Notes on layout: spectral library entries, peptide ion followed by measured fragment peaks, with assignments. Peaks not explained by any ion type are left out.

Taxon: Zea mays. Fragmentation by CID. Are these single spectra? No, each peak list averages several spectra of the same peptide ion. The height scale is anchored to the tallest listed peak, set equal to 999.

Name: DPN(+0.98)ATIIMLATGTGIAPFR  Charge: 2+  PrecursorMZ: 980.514
399.143 263 b4
419.234 368 y3
482.184 430 b5-H2O
490.271 530 y4
500.191 704 b5
501.188 327 b5 isotope
585.273 193 a6
595.261 708 b6-H2O
603.354 157 y5
613.275 839 b6
660.369 234 y6
708.345 373 b7-H2O
726.356 999 b7
761.418 308 y7
818.440 643 y8
839.388 179 b8-H2O
857.394 459 b8
919.489 599 y9
970.479 391 b9
971.996 168 parent-NH3++
990.519 638 y10
1041.514 238 b10
1103.612 384 y11
1142.553 215 b11
1234.646 467 y12
1347.730 266 y13
Posterior probability: 0.99

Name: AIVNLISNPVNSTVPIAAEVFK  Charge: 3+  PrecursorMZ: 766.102
284.190 37 b3
353.214 51 PIAA internal
371.185 66 AAEV internal
398.233 128 b4
437.748 203 y8++
482.253 98 PIAAE internal
483.322 56 a5
494.290 53 b5-NH3
511.313 256 b5
593.321 63 y5
596.407 57 a6
607.380 75 b6-NH3
624.398 124 b6
664.359 186 y6
711.430 48 b7
736.401 55 y14++
736.913 46 y14++ isotope
777.435 148 y7
807.460 139 b8-H2O
825.475 124 b8
874.490 999 y8
973.560 77 y9
1021.590 50 b10
1074.606 29 y10
1161.633 45 y11
1275.675 112 y12
Posterior probability: 0.99

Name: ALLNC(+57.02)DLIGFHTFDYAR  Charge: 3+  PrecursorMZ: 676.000
298.206 80 b3
389.143 145 C(+57.02)DL internal
390.100 171 NC(+57.02)D internal
409.213 175 y3
557.252 301 y9++
613.790 228 y10++
614.614 182 y15+++
670.332 256 y11++
671.307 247 y5
727.845 279 y12++
772.351 400 y6
807.860 632 y13++
856.372 219 y14-NH3++
864.883 999 y14++
909.409 305 y7
912.420 101 y15-H2O++
912.917 130 y15-NH3++
921.422 738 y15++
1056.473 127 y8
1113.497 463 y9
1226.578 98 y10
1227.584 105 y10 isotope
Posterior probability: 0.99